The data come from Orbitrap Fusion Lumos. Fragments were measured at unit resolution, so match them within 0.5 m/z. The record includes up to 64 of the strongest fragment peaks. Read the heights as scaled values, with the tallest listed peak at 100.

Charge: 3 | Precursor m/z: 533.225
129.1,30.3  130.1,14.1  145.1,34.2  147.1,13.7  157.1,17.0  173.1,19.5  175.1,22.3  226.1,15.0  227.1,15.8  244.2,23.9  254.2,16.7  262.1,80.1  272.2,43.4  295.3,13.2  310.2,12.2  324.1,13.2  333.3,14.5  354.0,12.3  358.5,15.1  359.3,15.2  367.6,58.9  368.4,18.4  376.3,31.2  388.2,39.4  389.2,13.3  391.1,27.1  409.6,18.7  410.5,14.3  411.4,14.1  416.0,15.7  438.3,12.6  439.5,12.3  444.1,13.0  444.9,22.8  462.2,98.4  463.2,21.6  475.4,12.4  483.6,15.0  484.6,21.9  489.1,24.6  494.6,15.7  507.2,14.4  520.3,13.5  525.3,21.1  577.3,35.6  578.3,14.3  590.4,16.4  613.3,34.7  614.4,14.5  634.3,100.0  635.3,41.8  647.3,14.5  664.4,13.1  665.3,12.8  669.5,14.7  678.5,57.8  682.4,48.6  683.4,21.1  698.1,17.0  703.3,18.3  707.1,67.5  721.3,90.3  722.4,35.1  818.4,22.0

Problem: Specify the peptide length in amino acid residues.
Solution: 15 residues.

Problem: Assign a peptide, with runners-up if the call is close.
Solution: SGSRPQS(+79.97)PSGDAESR [0.99]

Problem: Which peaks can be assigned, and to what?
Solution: 145.1 [b2]; 157.1 [y1-H2O]; 175.1 [y1]; 244.2 [y2-H2O]; 262.1 [y2]; 388.2 [b4]; 389.2 [b4 M+1]; 391.1 [y3 or b7^2]; 409.6 [y8^2]; 462.2 [y4]; 463.2 [y4 M+1]; 577.3 [y5]; 578.3 [y5 M+1]; 613.3 [b6]; 614.4 [b6 M+1]; 634.3 [y6]; 635.3 [y6 M+1]; 678.5 [y13-H3PO4^2]; 682.4 [b7-H3PO4]; 683.4 [b7-H3PO4 M+1]; 703.3 [b14-H2O^2 or y7-H2O]; 707.1 [y14-H3PO4^2]; 721.3 [y7]; 722.4 [y7 M+1]; 818.4 [y8]

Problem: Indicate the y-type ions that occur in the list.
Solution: y1, y2, y4, y5, y6, y7 and y8.

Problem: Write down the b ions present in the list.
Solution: b2, b4 and b6.

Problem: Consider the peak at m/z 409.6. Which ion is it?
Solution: Peak m/z 409.6 -> y8^2: the last 8 residues (PSGDAESR), charge 2+.

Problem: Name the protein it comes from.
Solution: Kelch repeat and BTB domain-containing protein 11 (Kbtbd11, Q8BNW9), residues 314 to 328.